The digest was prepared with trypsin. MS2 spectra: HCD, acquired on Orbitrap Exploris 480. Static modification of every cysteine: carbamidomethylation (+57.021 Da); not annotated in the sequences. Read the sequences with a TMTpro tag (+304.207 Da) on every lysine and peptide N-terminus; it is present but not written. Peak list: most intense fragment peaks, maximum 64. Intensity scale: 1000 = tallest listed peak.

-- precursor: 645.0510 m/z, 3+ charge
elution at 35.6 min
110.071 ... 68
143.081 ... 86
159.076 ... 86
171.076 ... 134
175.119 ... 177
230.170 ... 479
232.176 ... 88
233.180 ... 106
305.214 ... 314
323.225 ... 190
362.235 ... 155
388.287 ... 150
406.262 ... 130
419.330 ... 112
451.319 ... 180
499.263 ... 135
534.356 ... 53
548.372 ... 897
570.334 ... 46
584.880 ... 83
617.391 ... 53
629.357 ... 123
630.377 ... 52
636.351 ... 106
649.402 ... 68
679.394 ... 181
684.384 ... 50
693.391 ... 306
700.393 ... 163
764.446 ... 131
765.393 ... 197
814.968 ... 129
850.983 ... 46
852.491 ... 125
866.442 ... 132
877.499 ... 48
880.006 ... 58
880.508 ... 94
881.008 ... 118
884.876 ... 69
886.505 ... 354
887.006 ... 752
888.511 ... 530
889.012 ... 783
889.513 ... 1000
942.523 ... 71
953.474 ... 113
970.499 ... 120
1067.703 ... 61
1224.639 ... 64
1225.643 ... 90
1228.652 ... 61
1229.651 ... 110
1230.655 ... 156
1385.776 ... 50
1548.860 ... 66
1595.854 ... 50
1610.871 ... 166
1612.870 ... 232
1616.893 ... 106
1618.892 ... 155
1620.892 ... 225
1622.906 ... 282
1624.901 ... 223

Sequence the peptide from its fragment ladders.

Neutral precursor mass: 1932.131 Da, from m/z 645.0510 at charge 3+.

The y series goes from the C-terminus, and its starting value is water plus a proton (19.018):
y1 451.319: +432.301 = K(+304.21)
y2 548.372: +97.053 = P
y4 1067.703: +519.331 = perhaps K(+304.21) + S (order unknown)
Taking the last y ion from MH+ leaves 865.44 = unidentified residues

b series read N-terminus first; origin at a proton (1.007):
b1 406.262: +405.255 = T with the terminal +304.21
b3 636.351: +230.089 = perhaps E + T, or M + V (order unknown)
b4 765.393: +129.042 = E
b5 866.442: +101.049 = T
b6 953.474: +87.032 = S
b7 1385.776: +432.302 = K(+304.21)
Gap between the last b ion and the whole peptide (MH+, less water): 529.35 = perhaps K(+304.21) + P (order unknown)

These singly charged ions give only part of the sequence: T{230.089}ETSKPK.

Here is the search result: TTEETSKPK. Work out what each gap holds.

230.089 = TE (calculated 230.090)
Peptide mass: 1932.135 Da (calculated).

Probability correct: 0.99
What each peak is:
cleaved tag	305.214
b1	406.262
y1	451.319
y4^2	534.356
y2	548.372
y5^2	584.880
internal-SKP	617.391
b3	636.351
y6^2	649.402
b7-18^2	684.384
b7^2	693.391
y8^2	764.446
b4	765.393
b5	866.442
b6	953.474
y4	1067.703
b7	1385.776